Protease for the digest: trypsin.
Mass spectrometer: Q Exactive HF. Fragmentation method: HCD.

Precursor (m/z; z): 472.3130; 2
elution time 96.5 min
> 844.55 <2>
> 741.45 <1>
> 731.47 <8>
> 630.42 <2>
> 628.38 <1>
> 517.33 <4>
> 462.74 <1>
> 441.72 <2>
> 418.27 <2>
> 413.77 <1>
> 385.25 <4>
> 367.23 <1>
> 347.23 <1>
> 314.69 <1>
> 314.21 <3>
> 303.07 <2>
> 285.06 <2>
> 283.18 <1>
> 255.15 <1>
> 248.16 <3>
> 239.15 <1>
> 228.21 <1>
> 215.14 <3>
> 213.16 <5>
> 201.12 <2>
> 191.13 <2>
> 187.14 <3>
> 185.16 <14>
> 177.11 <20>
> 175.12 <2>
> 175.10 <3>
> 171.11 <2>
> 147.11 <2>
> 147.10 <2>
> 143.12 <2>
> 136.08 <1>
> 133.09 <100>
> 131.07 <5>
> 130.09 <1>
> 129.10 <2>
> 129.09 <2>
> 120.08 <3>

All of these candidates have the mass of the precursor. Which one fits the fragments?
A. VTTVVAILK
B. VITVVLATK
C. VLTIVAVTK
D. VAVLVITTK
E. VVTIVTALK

Answer: C (VLTIVAVTK). Ion matches (b and y): 3 for A, 7 for B, 10 for C, 4 for D and 2 for E.

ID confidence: very strong
Fragment assignments: 129.10 (y1-H2O), 130.09 (y1-NH3), 147.11 (y1), 185.16 (a2), 201.12 (y4-NH3(2+)), 213.16 (b2), 248.16 (y2), 314.21 (b3), 347.23 (y3), 385.25 (internal TIVA), 413.77 (y8-H2O(2+)), 418.27 (y4), 517.33 (y5), 630.42 (y6), 731.47 (y7), 844.55 (y8)